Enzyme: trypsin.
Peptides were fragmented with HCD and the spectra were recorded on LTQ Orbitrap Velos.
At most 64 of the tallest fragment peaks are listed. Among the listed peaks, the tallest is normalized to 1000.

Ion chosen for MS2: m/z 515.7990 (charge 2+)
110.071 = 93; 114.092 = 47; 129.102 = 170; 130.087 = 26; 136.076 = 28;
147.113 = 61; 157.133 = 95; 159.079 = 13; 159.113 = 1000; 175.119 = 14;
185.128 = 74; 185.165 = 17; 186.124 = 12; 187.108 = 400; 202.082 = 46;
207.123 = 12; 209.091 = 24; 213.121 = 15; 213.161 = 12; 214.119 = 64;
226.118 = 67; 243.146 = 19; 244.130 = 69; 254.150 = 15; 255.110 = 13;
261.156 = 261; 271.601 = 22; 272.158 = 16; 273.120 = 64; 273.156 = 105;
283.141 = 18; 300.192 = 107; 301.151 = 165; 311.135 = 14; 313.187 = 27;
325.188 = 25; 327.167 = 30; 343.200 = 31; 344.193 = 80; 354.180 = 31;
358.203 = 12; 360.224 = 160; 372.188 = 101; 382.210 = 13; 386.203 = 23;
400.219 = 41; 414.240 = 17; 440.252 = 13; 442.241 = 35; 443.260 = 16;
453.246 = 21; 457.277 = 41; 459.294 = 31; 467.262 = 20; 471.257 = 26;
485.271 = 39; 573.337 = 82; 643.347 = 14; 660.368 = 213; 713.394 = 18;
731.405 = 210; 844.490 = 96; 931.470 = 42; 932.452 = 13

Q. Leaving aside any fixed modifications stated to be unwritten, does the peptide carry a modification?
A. None to report.

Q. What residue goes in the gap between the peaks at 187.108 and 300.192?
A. With a residue mass of 113.084, leucine or isoleucine (L/I) matches the gap of 113.084.

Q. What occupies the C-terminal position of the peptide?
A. Lysine, i.e. K.

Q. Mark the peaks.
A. 147.113 y1+ | 261.156 y2+ | 360.224 y3+ | 459.294 y4+ | 573.337 y6+ | 660.368 y7+ | 731.405 y8+ | 844.490 y9+ | 187.108 b2+ | 300.192 b3+ | 129.102 y1-H2O+ | 130.087 y1-NH3+ | 243.146 y2-H2O+ | 244.130 y2-NH3+ | 343.200 y3-NH3+ | 643.347 y7-NH3+ | 713.394 y8-H2O+ | 440.252 b5-H2O+ | 159.113 a2+ | 157.133 internal LA-CO | 185.128 internal LA | 185.165 internal VL-CO | 186.124 internal VN-CO | 202.082 internal SGG | 213.161 internal VL | 214.119 internal VN | 273.120 internal ASGG | 301.151 internal SGGV | 313.187 internal VVN

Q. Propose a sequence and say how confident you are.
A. SVLASGGVVNK 0.99

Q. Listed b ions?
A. b2 and b3.